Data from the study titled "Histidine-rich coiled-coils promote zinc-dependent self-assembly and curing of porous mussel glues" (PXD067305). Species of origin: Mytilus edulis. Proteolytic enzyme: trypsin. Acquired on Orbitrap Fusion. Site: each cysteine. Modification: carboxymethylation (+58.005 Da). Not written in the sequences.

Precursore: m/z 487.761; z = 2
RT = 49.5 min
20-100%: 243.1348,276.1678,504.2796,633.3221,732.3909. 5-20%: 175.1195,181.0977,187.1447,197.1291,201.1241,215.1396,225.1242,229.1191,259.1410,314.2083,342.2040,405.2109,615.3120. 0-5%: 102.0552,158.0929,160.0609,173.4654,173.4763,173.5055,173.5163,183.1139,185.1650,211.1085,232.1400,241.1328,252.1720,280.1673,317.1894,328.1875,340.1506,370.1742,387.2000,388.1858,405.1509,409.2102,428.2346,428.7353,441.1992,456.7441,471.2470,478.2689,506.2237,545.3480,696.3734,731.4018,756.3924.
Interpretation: (fo)-TLVEVETR (80%); else T(fo)LVEVETR (5%)
From protein: Paramyosin (MEDL_24660, A0A8S3RM96)
Taxon: Mytilus edulis
Matched peaks for the first candidate:
a1	102.0552
y1-NH3	158.0929
y1	175.1195
int. VE-CO	201.1241
int. VE-H2O	211.1085
a2	215.1396
b2-H2O	225.1242
int. VE	229.1191
b2	243.1348
y2-NH3	259.1410
y2	276.1678
a3	314.2083
int. VEV	328.1875
b3	342.2040
y3-H2O	387.2000
y3-NH3	388.1858
y3	405.2109
b4	471.2470
y4	504.2796
y5-H2O	615.3120
y5	633.3221
y6	732.3909